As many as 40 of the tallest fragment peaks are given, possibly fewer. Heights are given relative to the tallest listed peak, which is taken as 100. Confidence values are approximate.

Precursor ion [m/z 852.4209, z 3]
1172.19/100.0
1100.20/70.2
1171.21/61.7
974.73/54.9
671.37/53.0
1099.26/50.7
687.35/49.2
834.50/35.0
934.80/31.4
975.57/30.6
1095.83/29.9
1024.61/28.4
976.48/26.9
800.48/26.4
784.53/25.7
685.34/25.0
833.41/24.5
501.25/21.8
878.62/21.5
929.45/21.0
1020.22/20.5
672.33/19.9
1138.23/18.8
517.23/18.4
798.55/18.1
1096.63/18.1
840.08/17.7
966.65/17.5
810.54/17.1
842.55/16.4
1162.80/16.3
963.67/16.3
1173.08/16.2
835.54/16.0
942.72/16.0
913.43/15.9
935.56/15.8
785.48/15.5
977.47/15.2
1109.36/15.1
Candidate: no peptide assigned
Observed mass: 2554.241 Da

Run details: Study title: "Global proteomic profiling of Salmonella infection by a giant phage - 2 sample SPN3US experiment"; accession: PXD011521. The study profiles the proteome of Salmonella enterica serovar Typhimurium cells infected with the giant phage SPN3US. It compares them with an uninfected culture at 20 minutes post infection. Each sample's gel lane was cut into six slices that were analysed separately. Proteins were proteolysed with trypsin. Instrument used: LTQ Orbitrap Velos. Fragments were measured at unit resolution, so match them within 0.5 m/z.